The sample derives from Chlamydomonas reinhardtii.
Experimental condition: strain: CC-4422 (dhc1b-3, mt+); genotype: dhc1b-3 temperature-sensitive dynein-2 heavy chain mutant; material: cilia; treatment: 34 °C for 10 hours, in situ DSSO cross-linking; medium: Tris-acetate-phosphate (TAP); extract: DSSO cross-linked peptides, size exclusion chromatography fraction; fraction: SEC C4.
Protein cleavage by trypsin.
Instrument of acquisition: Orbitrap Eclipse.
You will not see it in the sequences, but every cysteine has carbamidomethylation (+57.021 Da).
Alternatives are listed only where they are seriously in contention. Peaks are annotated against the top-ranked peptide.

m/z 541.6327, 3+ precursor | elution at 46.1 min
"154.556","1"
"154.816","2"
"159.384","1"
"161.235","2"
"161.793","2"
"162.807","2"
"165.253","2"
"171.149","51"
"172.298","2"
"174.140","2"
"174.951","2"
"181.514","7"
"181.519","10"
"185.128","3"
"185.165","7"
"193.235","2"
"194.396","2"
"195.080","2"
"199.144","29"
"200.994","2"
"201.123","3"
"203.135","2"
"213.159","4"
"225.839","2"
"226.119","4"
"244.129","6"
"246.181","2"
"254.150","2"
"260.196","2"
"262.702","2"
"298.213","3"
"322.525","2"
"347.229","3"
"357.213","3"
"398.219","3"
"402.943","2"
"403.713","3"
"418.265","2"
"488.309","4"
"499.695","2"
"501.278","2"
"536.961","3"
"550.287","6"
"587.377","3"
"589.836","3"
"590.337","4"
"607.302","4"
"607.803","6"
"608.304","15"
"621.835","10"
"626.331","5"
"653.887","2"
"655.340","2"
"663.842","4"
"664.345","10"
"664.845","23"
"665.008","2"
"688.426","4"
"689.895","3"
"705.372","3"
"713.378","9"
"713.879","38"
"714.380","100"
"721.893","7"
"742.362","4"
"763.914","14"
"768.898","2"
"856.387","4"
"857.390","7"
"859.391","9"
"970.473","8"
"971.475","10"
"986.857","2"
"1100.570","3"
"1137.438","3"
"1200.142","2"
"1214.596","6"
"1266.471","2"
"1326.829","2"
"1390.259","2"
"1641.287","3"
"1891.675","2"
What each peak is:
260.196  y2
347.229  y3
418.265  y4
856.387  y7
199.144  b2
298.213  b3
201.123  y4-NH3++
171.149  a2
Interpretation: VVVLDKLDYCASLK (confidence 90%)
Mods: only the fixed ones
Formula: C73H123N17O22S
Calculated monoisotopic mass: 1621.8749 Da
Protein match: NAD(P)-binding domain-containing protein (CHLRE_02g083800v5, A0A2K3E0N9)
Residues: 46-59
Organism: Chlamydomonas reinhardtii